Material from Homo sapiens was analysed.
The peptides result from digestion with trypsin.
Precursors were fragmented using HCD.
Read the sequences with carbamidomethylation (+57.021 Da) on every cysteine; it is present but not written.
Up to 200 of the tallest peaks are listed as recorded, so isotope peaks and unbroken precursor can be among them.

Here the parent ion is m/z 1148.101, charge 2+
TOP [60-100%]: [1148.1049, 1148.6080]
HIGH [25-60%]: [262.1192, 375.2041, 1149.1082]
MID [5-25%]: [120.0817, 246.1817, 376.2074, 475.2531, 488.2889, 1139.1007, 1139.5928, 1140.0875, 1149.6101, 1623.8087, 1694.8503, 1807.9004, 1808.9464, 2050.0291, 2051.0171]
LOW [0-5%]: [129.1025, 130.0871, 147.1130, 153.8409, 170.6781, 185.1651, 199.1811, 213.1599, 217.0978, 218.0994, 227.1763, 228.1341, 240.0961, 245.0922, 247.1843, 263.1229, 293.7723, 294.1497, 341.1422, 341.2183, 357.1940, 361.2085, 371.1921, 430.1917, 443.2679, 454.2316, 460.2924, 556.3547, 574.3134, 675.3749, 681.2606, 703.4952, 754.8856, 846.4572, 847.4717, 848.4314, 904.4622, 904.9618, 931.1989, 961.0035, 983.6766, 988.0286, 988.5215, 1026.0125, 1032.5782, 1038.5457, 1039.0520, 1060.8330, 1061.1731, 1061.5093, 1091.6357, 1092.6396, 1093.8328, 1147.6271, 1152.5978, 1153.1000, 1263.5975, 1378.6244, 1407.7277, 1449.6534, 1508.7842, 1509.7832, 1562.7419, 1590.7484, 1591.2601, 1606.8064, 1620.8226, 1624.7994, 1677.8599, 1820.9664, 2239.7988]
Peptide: FNLILADTNSDRLFTVNDVK (99%)
Chemical formula: C102H163N27O33
From protein: DDB1- and CUL4-associated factor 4 (DCAF4, Q8WV16)
Residues: 174-193
Taxon: Homo sapiens
Residues the ladder does not order: F1-N2, N9-D11, R12-F14
Interpreted peaks: 1148.61 prec^2 iso1 | 1148.10 prec^2 | 1149.11 prec^2 iso2 | 375.20 b3 | 262.12 b2 | 246.18 y2 | 1139.59 prec-17^2 | 488.29 b4 | 475.25 y4 | 1140.09 prec-17^2 iso1 | 2051.02 b18 iso1 | 1149.61 prec^2 iso3 | 1807.90 y16 | 1623.81 y14 | 1694.85 y15 | 2050.03 b18 | 120.08 imm. F | 1139.10 prec-18^2 | 376.21 b3 iso1 | 1508.78 y13 | 1624.80 y14 iso1 | 460.29 a4 | 1820.97 b16 | 129.10 y1-18 | 147.11 y1 | 904.96 y16^2 iso1 | 1509.78 y13 iso1 | 1091.64 y9 | 754.89 y13^2 | 1606.81 y14-17 | 675.37 y6 | 199.18 internal LI-28 | 1620.82 b14 | 574.31 y5 | 1407.73 y12 | 904.46 y16^2 | 361.21 y3 | 263.12 b2 iso1 | 341.22 internal NLI | 1092.64 y9 iso1 | 961.00 y17^2 | 130.09 y1-17 | 245.09 b2-17 | 430.19 internal TVND | 227.18 internal LI | 247.18 y2 iso1 | 357.19 b3-18 | 228.13 internal NL